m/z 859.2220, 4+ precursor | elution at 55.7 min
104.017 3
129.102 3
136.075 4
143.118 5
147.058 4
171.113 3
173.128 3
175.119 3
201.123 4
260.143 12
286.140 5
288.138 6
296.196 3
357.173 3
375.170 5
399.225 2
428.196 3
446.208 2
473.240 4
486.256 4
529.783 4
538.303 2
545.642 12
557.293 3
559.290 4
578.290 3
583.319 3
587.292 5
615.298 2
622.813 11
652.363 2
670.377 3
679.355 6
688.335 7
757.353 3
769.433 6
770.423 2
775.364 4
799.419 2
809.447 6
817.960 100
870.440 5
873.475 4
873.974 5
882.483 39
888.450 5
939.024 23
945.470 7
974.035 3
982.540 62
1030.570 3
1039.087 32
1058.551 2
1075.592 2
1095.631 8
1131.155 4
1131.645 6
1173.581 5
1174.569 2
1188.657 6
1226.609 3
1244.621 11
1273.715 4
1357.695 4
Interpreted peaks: int LG-28 (143.12); a1 (147.06); int LG (171.11); int LS-28 (173.13); y1 (175.12); int LS (201.12); a2 (260.14); int GLD (286.14); b2 (288.14); b3 (375.17); int LGLD (399.23); b4-18 (428.20); b4 (446.21); y14(3+) (545.64); b5 (559.29); y11(2+) (670.38); b6 (688.34); b7-18 (757.35); y13(2+) (769.43); b7 (775.36); y14-17(2+) (809.45); y14(2+) (817.96); b8-18 (870.44); y15-18(2+) (873.48); y15-17(2+) (873.97); y15(2+) (882.48); b8 (888.45); y16(2+) (939.02); b9 (945.47); y17-17(2+) (974.04); y17(2+) (982.54); y18-17(2+) (1030.57); y18(2+) (1039.09); b10 (1058.55); y19(2+) (1095.63); b11 (1173.58); y21(2+) (1188.66); b12-18 (1226.61); b12 (1244.62); y23(2+) (1273.72); b13 (1357.70)
Match: C(pam)LSALESLGLDALLSIEPPTAPWRGKVEQIR [0.70]
Observed mass: 3432.859 Da

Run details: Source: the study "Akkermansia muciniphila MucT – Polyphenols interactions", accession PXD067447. Species of origin: Akkermansia muciniphila ATCC BAA-835. Conditions of this sample: strain: MucT (ATCC BAA-835); material: cells; medium: basal medium; treatment: vehicle control; time: 21 h. The peptides come from proteins digested with trypsin. Instrument: Orbitrap Exploris 480 (fragmentation by HCD).